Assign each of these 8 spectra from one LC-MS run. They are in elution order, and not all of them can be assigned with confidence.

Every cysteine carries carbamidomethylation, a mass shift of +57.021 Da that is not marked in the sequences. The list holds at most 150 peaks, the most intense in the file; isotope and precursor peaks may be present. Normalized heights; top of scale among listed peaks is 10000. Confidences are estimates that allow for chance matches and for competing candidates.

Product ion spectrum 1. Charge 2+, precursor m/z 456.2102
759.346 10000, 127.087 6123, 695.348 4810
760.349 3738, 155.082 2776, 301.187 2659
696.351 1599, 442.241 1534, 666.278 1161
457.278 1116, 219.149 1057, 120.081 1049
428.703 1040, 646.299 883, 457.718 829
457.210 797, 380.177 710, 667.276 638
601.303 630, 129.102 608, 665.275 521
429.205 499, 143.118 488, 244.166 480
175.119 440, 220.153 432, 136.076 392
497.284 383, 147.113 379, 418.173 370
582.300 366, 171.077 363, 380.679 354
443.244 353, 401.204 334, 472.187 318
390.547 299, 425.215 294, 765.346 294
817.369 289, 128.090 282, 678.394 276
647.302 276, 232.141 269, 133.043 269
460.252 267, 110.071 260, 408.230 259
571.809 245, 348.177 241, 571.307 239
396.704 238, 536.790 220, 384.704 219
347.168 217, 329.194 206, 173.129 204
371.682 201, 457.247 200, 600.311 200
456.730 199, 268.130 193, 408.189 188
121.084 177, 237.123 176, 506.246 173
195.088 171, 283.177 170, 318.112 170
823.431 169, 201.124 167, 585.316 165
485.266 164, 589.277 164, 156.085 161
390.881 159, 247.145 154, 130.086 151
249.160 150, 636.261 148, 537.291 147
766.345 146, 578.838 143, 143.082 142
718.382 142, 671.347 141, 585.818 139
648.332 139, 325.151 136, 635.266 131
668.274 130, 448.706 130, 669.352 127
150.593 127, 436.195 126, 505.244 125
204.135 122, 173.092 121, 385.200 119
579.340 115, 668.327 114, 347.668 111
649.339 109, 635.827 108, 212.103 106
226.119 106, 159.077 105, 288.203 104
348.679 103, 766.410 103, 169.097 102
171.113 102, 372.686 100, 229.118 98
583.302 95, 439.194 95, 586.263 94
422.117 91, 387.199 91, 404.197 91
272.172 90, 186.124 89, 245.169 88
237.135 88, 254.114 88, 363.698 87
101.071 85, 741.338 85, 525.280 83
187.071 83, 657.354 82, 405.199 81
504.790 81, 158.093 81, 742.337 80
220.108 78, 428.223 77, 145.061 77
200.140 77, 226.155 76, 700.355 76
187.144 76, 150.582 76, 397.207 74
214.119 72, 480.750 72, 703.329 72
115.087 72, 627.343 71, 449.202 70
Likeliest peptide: FVCTCPK (0.55)
Labelled peaks: 219.15 a(2) | 120.08 Imm-F | 129.10 y(1)-18 | 665.28 y(5) | 244.17 y(2) | 147.11 y(1) | 133.04 Imm-C(cam) | 121.08 Imm-F iso1 | 247.15 b(2) | 130.09 y(1)-17 | 505.24 y(4) | 404.20 y(3) | 245.17 y(2) iso1 | 226.16 y(2)-18

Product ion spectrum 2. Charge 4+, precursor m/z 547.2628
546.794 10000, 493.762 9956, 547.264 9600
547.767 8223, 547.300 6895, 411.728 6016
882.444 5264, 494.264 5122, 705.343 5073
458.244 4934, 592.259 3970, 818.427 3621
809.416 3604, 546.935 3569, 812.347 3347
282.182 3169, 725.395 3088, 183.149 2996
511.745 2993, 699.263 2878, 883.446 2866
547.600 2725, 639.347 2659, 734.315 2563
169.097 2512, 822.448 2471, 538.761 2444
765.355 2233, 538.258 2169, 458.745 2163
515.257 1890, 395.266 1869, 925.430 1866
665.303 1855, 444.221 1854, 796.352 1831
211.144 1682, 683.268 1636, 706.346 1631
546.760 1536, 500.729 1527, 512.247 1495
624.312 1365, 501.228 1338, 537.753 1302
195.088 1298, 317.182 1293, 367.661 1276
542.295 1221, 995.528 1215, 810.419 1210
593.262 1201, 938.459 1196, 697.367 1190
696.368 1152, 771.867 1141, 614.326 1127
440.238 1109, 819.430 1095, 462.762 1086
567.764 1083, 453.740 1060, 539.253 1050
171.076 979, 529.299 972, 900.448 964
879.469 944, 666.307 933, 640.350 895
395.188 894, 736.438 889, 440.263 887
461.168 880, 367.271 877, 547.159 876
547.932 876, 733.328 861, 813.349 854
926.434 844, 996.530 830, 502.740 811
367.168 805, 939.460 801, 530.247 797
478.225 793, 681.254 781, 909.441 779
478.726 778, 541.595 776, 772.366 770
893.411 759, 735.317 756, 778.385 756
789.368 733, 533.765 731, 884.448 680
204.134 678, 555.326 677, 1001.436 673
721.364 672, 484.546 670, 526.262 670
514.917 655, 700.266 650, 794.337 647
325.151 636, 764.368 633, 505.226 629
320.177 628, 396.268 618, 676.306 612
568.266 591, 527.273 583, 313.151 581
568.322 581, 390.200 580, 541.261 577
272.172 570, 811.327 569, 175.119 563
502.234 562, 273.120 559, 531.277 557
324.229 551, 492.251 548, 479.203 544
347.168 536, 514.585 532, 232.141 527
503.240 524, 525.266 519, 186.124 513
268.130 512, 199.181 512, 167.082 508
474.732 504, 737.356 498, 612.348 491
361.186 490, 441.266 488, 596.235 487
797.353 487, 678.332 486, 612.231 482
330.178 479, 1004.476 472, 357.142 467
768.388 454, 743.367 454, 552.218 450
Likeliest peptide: GPQGKP(ox)GLP(ox)GMPGSDGPP(ox)GHP(ox)GK (0.15); or GP(ox)QGKP(ox)GLPGMPGSDGPP(ox)GHP(ox)GK (0.05); or GP(ox)QGKPGLP(ox)GMPGSDGPP(ox)GHP(ox)GK (0.05)
Labelled peaks (best match): 547.26 prec(4+) | 624.31 y(6) | 317.18 y(3) | 567.76 y(12)(2+) | 893.41 y(9) | 778.39 y(8) | 204.13 y(2) | 721.36 y(7) | 568.27 y(12)(2+) iso1 | 186.12 y(2)-18 | 361.19 y(7)(2+)

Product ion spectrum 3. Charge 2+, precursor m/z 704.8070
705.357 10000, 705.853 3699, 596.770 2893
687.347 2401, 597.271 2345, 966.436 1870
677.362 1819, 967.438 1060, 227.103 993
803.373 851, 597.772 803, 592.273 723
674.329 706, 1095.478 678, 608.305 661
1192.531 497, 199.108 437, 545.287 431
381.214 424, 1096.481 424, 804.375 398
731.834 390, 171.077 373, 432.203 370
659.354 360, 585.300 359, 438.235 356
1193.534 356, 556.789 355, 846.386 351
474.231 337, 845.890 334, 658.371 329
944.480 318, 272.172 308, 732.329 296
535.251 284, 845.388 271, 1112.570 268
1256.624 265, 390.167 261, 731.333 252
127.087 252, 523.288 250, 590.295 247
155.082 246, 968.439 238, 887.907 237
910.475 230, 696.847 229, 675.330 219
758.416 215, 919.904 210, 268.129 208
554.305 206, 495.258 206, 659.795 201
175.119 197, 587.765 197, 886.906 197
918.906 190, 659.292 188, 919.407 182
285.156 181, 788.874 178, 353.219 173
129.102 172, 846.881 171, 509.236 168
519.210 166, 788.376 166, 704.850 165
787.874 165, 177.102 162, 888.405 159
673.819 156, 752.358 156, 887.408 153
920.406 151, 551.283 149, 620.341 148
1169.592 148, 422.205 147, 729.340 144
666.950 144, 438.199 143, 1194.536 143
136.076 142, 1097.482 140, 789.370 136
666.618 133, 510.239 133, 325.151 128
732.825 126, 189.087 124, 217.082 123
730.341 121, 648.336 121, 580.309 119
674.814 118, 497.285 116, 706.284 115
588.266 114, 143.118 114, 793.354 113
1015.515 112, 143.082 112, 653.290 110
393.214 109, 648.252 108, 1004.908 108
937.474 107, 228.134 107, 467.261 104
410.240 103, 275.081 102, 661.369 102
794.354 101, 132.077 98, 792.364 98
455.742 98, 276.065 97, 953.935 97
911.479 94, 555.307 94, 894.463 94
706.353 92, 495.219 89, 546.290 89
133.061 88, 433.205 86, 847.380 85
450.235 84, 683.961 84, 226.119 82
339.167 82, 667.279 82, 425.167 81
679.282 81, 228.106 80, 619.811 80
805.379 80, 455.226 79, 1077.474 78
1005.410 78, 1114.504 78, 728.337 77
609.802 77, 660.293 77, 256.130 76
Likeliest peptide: N(deam)TPEYEELCPR (0.98)
Labelled peaks: 596.77 y(9)(2+) | 597.27 y(9)(2+) iso1 | 966.44 y(7) | 967.44 y(7) iso1 | 803.37 y(6) | 597.77 y(9)(2+) iso2 | 674.33 y(5) | 1095.48 y(8) | 1192.53 y(9) | 545.29 y(4) | 1096.48 y(8) iso1 | 804.38 y(6) iso1 | 432.20 y(3) | 1193.53 y(9) iso1 | 272.17 y(2) | 390.17 internal PEY | 968.44 y(7) iso2 | 675.33 y(5) iso1 | 175.12 y(1) | 587.77 y(9)-18(2+) | 519.21 internal PEYE | 1194.54 y(9) iso2 | 136.08 Imm-Y | 1097.48 y(8) iso2 | 189.09 a(2) | 217.08 b(2) | 588.27 y(9)-18(2+) iso1 | 648.25 internal PEYEE | 546.29 y(4) iso1 | 433.21 y(3) iso1 | 425.17 b(4)-18 | 805.38 y(6) iso2 | 1077.47 y(8)-18

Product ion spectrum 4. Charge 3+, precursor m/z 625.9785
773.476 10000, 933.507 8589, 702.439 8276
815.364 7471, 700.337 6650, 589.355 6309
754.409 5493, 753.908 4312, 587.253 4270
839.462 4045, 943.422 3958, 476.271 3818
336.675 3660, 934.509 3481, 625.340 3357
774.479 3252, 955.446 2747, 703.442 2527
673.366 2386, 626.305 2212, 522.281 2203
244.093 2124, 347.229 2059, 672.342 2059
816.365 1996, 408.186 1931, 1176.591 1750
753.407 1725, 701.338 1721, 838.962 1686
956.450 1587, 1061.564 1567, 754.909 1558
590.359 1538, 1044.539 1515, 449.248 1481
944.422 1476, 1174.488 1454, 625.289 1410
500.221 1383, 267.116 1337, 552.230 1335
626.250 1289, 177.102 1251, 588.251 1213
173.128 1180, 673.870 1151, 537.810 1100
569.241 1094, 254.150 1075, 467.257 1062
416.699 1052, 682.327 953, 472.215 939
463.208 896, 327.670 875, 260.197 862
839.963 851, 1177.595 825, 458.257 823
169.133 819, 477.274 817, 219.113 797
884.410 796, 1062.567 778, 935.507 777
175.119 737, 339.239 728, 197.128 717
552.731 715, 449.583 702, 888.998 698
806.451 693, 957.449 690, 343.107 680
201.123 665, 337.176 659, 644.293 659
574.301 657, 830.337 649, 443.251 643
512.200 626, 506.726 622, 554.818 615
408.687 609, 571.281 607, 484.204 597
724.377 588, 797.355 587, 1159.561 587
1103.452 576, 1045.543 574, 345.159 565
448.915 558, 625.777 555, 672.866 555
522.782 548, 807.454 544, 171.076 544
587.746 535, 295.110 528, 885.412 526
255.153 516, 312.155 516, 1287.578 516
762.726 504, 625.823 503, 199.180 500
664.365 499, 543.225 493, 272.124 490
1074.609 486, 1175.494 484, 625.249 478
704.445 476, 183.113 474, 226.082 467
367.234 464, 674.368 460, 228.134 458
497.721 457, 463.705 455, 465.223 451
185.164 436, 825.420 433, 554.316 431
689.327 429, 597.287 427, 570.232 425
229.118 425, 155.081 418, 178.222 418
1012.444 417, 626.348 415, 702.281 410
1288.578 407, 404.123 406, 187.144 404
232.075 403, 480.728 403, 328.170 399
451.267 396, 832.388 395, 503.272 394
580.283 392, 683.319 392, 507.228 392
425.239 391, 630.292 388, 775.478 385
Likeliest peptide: GNRGDSIDQCALIQ(deam)SIK (0.99)
Labelled peaks: 773.48 y(7) | 933.51 y(8) | 702.44 y(6) | 815.36 b(8) | 700.34 b(7) | 589.36 y(5) | 587.25 b(6) | 943.42 b(9) | 476.27 y(4) | 934.51 y(8) iso1 | 774.48 y(7) iso1 | 703.44 y(6) iso1 | 522.28 y(9)-18(2+) | 244.09 internal DQ | 347.23 y(3) | 672.34 a(7) | 816.37 b(8) iso1 | 408.19 b(8)(2+) | 1176.59 y(10) | 701.34 b(7) iso1 | 1061.56 y(9) | 590.36 y(5) iso1 | 1044.54 y(9)-17 | 944.42 b(9) iso1 | 1174.49 b(11) | 500.22 b(5) | 552.23 b(10)(2+) | 588.25 b(6) iso1 | 173.13 internal SI-28 | 569.24 b(6)-18 | 467.26 y(8)(2+) | 682.33 b(7)-18 | 472.22 b(9)(2+) | 463.21 b(9)-18(2+) | 260.20 y(2) | 1177.60 y(10) iso1 | 458.26 y(4)-18 | 477.27 y(4) iso1 | 1062.57 y(9) iso1 | 935.51 y(8) iso2 | 552.73 b(10)(2+) iso1 | 201.12 internal SI | 644.29 b(12)(2+) | 443.25 internal LIQ(deam)S | 408.69 b(8)(2+) iso1 | 797.36 b(8)-18 | 1159.56 y(10)-17 | 1103.45 b(10) | 1045.54 y(9)-17 iso1 | 345.16 internal CAL | 522.78 y(9)-18(2+) iso1 | 587.75 b(11)(2+) | 1287.58 b(12) | 543.23 b(10)-18(2+) | 1175.49 b(11) iso1 | 704.45 y(6) iso2 | 183.11 internal SI-18 | 463.71 b(9)-17(2+) | 570.23 b(6)-17 | 229.12 internal ID | 1288.58 b(12) iso1 | 404.12 internal DQC | 232.08 internal CA | 328.17 internal NRG | 580.28 y(10)-17(2+) | 775.48 y(7) iso2

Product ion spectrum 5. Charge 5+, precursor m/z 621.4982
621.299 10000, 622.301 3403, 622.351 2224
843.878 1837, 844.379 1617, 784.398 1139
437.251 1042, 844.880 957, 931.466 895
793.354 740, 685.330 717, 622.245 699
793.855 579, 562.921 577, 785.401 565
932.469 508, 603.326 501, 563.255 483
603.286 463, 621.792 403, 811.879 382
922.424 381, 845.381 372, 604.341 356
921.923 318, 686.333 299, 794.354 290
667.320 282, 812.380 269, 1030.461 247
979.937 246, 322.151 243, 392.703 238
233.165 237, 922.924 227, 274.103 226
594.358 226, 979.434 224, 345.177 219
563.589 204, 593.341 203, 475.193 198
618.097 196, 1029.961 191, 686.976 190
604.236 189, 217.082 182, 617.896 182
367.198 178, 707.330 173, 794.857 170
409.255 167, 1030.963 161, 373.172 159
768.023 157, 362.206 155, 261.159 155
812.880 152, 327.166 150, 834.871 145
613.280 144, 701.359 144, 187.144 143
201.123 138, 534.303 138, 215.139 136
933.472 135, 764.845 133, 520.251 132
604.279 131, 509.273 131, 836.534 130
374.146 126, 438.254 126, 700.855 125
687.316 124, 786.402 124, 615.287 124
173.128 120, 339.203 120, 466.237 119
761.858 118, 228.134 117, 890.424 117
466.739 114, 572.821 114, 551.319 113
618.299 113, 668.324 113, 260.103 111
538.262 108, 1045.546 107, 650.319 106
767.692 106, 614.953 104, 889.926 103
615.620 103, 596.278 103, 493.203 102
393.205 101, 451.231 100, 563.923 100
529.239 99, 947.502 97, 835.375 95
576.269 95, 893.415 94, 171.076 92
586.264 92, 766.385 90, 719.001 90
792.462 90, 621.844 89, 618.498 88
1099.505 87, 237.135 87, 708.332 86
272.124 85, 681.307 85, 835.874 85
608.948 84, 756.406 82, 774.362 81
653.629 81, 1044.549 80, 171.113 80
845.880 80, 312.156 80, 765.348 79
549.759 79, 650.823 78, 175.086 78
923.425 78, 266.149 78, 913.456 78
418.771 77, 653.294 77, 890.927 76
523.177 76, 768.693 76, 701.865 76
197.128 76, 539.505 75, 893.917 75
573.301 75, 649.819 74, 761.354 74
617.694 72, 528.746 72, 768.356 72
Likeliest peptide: HAELSFVFLTDGVTGN(deam)DSLHESAHSM(ox)RK at M+1 (0.90)
Labelled peaks: 621.30 prec(5+) | 843.88 y(15)(2+) | 844.38 y(15)(2+) iso1 | 784.40 b(7) | 844.88 y(15)(2+) iso2 | 931.47 b(8) | 793.35 y(14)(2+) | 685.33 b(6) | 793.86 y(14)(2+) iso1 | 562.92 y(15)(3+) | 785.40 b(7) iso1 | 932.47 b(8) iso1 | 563.26 y(15)(3+) iso1 | 811.88 y(15)-64(2+) | 922.42 y(17)(2+) iso1 | 845.38 y(15)(2+) iso3 | 921.92 y(17)(2+) | 686.33 b(6) iso1 | 794.35 y(14)(2+) iso2 | 667.32 b(6)-18 | 812.38 y(15)-64(2+) iso1 | 1030.46 y(19)(2+) iso1 | 979.94 y(18)(2+) iso1 | 392.70 b(7)(2+) | 233.17 internal FL-28 | 922.92 y(17)(2+) iso2 | 274.10 internal TDG | 979.43 y(18)(2+) | 563.59 y(15)(3+) iso2 | 618.10 prec-17(5+) iso1 | 1029.96 y(19)(2+) | 686.98 y(19)(3+) | 217.08 internal TD | 617.90 prec-17(5+) | 707.33 y(12)(2+) | 794.86 y(14)(2+) iso3 | 1030.96 y(19)(2+) iso2 | 373.17 internal TDGV | 362.21 internal FLT | 261.16 internal FL | 812.88 y(15)-64(2+) iso2 | 834.87 y(15)-18(2+) | 187.14 internal LT-28 | 201.12 internal LS | 215.14 internal LT | 933.47 b(8) iso2 | 764.85 y(13)(2+) | 520.25 b(5)-18 | 687.32 y(19)(3+) iso1 | 786.40 b(7) iso2 | 615.29 y(17)(3+) iso1 | 173.13 internal LS-28 | 466.24 b(8)(2+) | 761.86 y(14)-64(2+) iso1 | 890.42 y(17)-64(2+) iso1 | 466.74 b(8)(2+) iso1 | 618.30 prec-17(5+) iso2 | 668.32 b(6)-18 iso1 | 538.26 b(5) | 1045.55 b(9) iso1 | 650.32 b(12)-18(2+) | 614.95 y(17)(3+) | 889.93 y(17)-64(2+) | 615.62 y(17)(3+) iso2 | 393.21 b(7)(2+) iso1 | 451.23 b(4) | 563.92 y(15)(3+) iso3 | 529.24 y(14)(3+) | 835.38 y(15)-18(2+) iso1 | 893.42 y(16)(2+) | 766.39 b(7)-18 | 618.50 prec-17(5+) iso3 | 272.12 internal DGV | 835.87 y(15)-18(2+) iso2 | 756.41 a(7) | 653.63 y(18)(3+) iso1 | 1044.55 b(9) | 765.35 y(13)(2+) iso1 | 549.76 y(9)(2+) | 650.82 b(12)-18(2+) iso1 | 923.43 y(17)(2+) iso3 | 913.46 b(8)-18 | 653.29 y(18)(3+) | 890.93 y(17)-64(2+) iso2 | 197.13 internal LT-18 | 893.92 y(16)(2+) iso1 | 573.30 b(10)(2+) | 649.82 y(11)(2+) | 761.35 y(14)-64(2+) | 617.69 prec-18(5+)

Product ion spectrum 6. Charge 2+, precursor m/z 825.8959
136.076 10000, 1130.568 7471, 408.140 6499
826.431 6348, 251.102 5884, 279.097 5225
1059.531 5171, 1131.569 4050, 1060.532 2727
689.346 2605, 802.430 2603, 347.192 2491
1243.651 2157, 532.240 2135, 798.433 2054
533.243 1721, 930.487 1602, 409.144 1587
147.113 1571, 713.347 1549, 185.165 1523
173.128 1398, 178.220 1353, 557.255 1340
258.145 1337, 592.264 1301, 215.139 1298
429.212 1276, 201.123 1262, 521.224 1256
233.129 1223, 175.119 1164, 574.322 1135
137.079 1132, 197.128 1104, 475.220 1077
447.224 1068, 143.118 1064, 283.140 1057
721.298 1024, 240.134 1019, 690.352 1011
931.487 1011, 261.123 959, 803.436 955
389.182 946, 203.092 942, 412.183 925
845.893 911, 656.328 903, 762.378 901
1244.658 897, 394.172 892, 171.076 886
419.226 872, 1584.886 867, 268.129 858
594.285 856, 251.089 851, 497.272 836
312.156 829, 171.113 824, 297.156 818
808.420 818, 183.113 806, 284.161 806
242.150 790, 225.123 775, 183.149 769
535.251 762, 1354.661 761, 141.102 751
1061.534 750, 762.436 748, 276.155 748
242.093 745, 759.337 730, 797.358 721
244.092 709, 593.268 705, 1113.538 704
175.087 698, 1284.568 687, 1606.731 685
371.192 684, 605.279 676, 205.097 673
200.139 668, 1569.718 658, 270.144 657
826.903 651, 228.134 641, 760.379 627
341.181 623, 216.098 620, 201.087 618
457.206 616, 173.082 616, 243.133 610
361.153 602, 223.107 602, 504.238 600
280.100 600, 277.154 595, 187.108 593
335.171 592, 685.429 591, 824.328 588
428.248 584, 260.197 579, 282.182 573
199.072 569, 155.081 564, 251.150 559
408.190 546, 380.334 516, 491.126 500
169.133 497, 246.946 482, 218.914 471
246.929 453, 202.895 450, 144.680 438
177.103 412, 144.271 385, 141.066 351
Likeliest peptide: DYELAEQLDNIAEK (0.99)
Labelled peaks: 136.08 Imm-Y | 1130.57 y(10) | 408.14 b(3) | 251.10 a(2) | 279.10 b(2) | 1059.53 y(9) | 1131.57 y(10) iso1 | 1060.53 y(9) iso1 | 689.35 y(6) | 802.43 y(7) | 347.19 y(3) | 1243.65 y(11) | 930.49 y(8) | 409.14 b(3) iso1 | 147.11 y(1) | 258.15 y(2)-18 | 592.26 b(5) | 215.14 internal EL-28 | 521.22 b(4) | 574.32 y(5) | 137.08 Imm-Y iso1 | 721.30 b(6) | 690.35 y(6) iso1 | 931.49 y(8) iso1 | 803.44 y(7) iso1 | 1244.66 y(11) iso1 | 242.15 internal QL | 225.12 internal EL-18 | 1061.53 y(9) iso2 | 276.16 y(2) | 593.27 b(5) iso1 | 1113.54 y(10)-17 | 371.19 internal EQL | 200.14 internal NI-28 | 228.13 internal NI | 201.09 internal AE | 243.13 internal EL | 280.10 b(2) iso1

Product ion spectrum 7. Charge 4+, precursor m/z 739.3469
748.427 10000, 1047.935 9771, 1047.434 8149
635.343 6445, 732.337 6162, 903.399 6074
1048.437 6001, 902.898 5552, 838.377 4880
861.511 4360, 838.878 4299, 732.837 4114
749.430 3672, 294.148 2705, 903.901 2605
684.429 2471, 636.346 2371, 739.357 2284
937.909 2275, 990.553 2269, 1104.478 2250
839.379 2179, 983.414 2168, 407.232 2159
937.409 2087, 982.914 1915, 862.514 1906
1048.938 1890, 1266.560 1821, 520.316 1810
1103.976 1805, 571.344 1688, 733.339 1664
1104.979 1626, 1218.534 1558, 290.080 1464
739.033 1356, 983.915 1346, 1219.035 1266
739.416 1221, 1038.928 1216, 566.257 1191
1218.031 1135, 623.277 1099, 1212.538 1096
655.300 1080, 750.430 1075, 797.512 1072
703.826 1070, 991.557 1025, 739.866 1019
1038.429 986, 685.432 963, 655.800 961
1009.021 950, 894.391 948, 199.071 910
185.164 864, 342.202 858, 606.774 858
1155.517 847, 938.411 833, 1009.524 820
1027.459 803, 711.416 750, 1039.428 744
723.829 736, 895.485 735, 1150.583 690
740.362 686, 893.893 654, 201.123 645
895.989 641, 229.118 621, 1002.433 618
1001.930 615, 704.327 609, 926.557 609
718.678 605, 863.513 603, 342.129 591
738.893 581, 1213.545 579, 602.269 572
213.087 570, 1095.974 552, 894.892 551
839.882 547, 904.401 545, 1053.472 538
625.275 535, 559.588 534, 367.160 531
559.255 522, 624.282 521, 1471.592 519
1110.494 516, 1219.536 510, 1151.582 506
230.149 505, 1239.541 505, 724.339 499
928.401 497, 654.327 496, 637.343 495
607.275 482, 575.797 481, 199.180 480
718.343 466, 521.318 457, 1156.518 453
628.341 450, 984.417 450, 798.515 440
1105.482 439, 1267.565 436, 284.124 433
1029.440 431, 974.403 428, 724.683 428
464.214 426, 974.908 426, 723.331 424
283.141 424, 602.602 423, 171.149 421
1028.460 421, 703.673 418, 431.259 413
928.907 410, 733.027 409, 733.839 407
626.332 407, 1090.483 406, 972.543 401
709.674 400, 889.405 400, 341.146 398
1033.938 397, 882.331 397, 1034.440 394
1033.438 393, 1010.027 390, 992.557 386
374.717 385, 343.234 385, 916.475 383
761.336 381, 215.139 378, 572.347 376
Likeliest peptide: GPEGPQGPP(ox)GHQGPPGPDECEILDIIM(ox)K (0.70)
Labelled peaks: 748.43 y(6) | 1047.94 b(21)(2+) iso1 | 1047.43 b(21)(2+) | 635.34 y(5) | 732.34 b(16)(2+) | 903.40 b(19)(2+) iso1 | 1048.44 b(21)(2+) iso2 | 902.90 b(19)(2+) | 838.38 b(18)(2+) | 861.51 y(7) | 838.88 b(18)(2+) iso1 | 732.84 b(16)(2+) iso1 | 749.43 y(6) iso1 | 294.15 y(2) | 903.90 b(19)(2+) iso2 | 684.43 y(6)-64 | 636.35 y(5) iso1 | 990.55 y(8) | 1104.48 b(22)(2+) iso1 | 839.38 b(18)(2+) iso2 | 983.41 b(20)(2+) iso1 | 407.23 y(3) | 982.91 b(20)(2+) | 862.51 y(7) iso1 | 1048.94 b(21)(2+) iso3 | 520.32 y(4) | 1103.98 b(22)(2+) | 571.34 y(5)-64 | 733.34 b(16)(2+) iso2 | 1104.98 b(22)(2+) iso2 | 1218.53 b(24)(2+) iso1 | 290.08 internal EC | 983.92 b(20)(2+) iso2 | 1219.04 b(24)(2+) iso2 | 1038.93 b(21)-18(2+) iso1 | 566.26 b(6) | 1218.03 b(24)(2+) | 623.28 b(7) | 1212.54 b(13) | 655.30 b(14)(2+) | 750.43 y(6) iso2 | 797.51 y(7)-64 | 703.83 b(15)(2+) | 991.56 y(8) iso1 | 1038.43 b(21)-18(2+) | 685.43 y(6)-64 iso1 | 655.80 b(14)(2+) iso1 | 894.39 b(19)-17(2+) | 342.20 internal ILD | 606.77 b(13)(2+) | 1155.52 b(12) | 1027.46 b(11) | 1039.43 b(21)-18(2+) iso2 | 723.83 b(16)-17(2+) | 1150.58 y(9) | 893.89 b(19)-18(2+) | 201.12 internal LD-28 | 229.12 internal LD | 704.33 b(15)(2+) iso1 | 926.56 y(8)-64 | 863.51 y(7) iso2 | 342.13 internal PDE | 1213.55 b(13) iso1 | 213.09 internal PD | 894.89 b(19)-17(2+) iso1 | 839.88 b(18)(2+) iso3 | 904.40 b(19)(2+) iso3 | 367.16 internal PGPD | 624.28 b(7) iso1 | 1219.54 b(24)(2+) iso3 | 1151.58 y(9) iso1 | 230.15 y(2)-64 | 607.28 b(13)(2+) iso1 | 575.80 y(9)(2+) | 521.32 y(4) iso1 | 1156.52 b(12) iso1 | 984.42 b(20)(2+) iso3 | 798.52 y(7)-64 iso1 | 1105.48 b(22)(2+) iso3 | 284.12 b(3) | 974.40 b(20)-17(2+) | 464.21 internal PPGPD | 974.91 b(20)-17(2+) iso1 | 723.33 b(16)-18(2+) | 283.14 internal GPQ | 1028.46 b(11) iso1 | 431.26 y(7)(2+) | 733.84 b(16)(2+) iso3 | 972.54 y(8)-18 | 341.15 b(4) | 992.56 y(8) iso2 | 374.72 y(6)(2+) | 343.23 y(3)-64 | 572.35 y(5)-64 iso1

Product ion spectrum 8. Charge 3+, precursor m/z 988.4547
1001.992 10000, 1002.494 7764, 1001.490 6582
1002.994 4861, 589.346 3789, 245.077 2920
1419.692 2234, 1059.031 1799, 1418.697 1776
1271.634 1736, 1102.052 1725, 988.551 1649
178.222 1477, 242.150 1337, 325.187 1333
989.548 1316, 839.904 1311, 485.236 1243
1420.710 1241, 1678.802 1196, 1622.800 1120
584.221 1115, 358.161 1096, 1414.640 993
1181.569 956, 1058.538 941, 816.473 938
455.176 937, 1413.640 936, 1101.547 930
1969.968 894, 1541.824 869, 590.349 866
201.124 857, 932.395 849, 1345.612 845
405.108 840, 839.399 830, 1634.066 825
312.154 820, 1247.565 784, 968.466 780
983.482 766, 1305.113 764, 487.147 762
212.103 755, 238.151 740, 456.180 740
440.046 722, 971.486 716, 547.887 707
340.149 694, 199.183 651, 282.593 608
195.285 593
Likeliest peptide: EDIDECSLPNICVFGTCHNLPGLFR (0.90)
Labelled peaks: 1001.99 y(17)(2+) iso1 | 1002.49 y(17)(2+) iso2 | 1001.49 y(17)(2+) | 1002.99 y(17)(2+) iso3 | 589.35 y(5) | 245.08 b(2) | 1419.69 y(12) iso1 | 1418.70 y(12) | 1271.63 y(11) | 1102.05 y(19)(2+) iso1 | 325.19 internal LPN | 839.90 y(14)(2+) iso1 | 584.22 b(5)-18 | 358.16 b(3) | 1181.57 y(20)(2+) | 816.47 y(7) | 455.18 b(4)-18 | 1101.55 y(19)(2+) | 590.35 y(5) iso1 | 405.11 internal DEC | 839.40 y(14)(2+) | 340.15 b(3)-18

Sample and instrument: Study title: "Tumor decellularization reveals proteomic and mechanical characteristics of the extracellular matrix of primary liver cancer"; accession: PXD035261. Sample organism: Homo sapiens. The study characterizes the extracellular matrix of primary liver cancers (hepatocellular carcinoma and cholangiocarcinoma) by decellularizing tumor and adjacent liver tissue and profiling the matrix proteome, alongside mechanical testing. Tumor and adjacent non-tumor matrix scaffolds from patients were analyzed by label-free proteomics, some with repeat injections. Proteins were subjected to digestion with trypsin. Instrument: Orbitrap Fusion Lumos (fragmentation by HCD).